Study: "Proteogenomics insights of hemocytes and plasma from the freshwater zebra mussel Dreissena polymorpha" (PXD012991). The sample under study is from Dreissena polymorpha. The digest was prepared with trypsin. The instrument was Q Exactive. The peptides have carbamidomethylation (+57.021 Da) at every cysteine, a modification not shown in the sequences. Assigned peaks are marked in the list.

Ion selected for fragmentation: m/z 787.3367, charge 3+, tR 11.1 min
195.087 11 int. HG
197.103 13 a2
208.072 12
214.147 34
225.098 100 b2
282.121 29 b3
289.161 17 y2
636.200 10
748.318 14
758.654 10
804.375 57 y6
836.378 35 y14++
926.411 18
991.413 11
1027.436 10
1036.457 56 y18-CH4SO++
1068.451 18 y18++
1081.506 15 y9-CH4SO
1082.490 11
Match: SHGYEDTRPGDM(ox)HGEEKENR
Probability: 90%
Calculated monoisotopic mass: 2358.9883 Da
Error: -0.0 ppm
Protein match: RRM domain-containing protein (DPMN_076466, A0A9D4BQJ2)
Observed mass: 2358.988 Da
Stretches of unproven order: S1-H2, Y4-D6, T7-G14, E15-E18, N19-R20